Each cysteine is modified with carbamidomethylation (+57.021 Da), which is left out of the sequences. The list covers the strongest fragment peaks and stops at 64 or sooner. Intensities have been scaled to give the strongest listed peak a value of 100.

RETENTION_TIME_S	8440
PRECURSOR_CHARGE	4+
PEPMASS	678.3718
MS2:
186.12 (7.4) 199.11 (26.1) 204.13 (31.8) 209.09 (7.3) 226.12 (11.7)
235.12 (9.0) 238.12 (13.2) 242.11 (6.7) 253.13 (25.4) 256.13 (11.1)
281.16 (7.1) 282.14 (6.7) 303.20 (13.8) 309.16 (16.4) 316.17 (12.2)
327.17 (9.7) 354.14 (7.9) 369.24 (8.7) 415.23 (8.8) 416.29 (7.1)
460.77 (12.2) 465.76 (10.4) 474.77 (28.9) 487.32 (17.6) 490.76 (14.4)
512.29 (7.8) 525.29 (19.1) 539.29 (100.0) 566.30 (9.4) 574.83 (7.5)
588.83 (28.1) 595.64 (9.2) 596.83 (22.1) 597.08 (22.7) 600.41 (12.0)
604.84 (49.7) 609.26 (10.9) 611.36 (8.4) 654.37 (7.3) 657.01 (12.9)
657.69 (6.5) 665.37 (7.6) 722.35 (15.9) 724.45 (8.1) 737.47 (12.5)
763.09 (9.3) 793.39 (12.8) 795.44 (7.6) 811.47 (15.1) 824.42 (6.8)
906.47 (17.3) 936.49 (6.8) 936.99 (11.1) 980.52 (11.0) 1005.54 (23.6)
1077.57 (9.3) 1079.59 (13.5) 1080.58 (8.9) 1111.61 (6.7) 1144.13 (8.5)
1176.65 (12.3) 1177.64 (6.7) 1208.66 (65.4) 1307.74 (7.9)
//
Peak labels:
mz,ion
1208.66,y12
604.84,y12++
204.13,y2
487.32,y5
309.16,b4-H2O
303.20,y3
238.12,int(GPT-H2O)
737.47,y7
316.17,int(PAF)
600.41,y6
226.12,b3
256.13,int(GPT)
609.26,int(PGSTEH)
327.17,b4
763.09,y22+++
415.23,int(PAFV)
369.24,y7++
1144.13,y22++
611.36,int(PPAFVV)
354.14,int(SHE)
1307.74,y13
512.29,int(PPAFV)
795.44,y23+++
186.12,y2-H2O
654.37,y13++
416.29,y4
1111.61,y11
242.11,int(PGS)
Best candidate: AGPTPPAFVVLSHEVPGSTEHIALVGK, probability 0.99
Modifications: none; Molecular formula: C124H196N32O36; Precursor mass error: +3.4 ppm; Bond coverage: 12 of 26; Organism: Caenorhabditis elegans

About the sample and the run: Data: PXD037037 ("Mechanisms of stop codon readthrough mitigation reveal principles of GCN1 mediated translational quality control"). The study covers Caenorhabditis elegans and Homo sapiens. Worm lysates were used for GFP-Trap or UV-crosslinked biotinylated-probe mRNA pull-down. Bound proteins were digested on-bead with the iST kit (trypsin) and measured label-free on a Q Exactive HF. Digestion protease: trypsin. Which instrument and fragmentation? Q Exactive HF and HCD.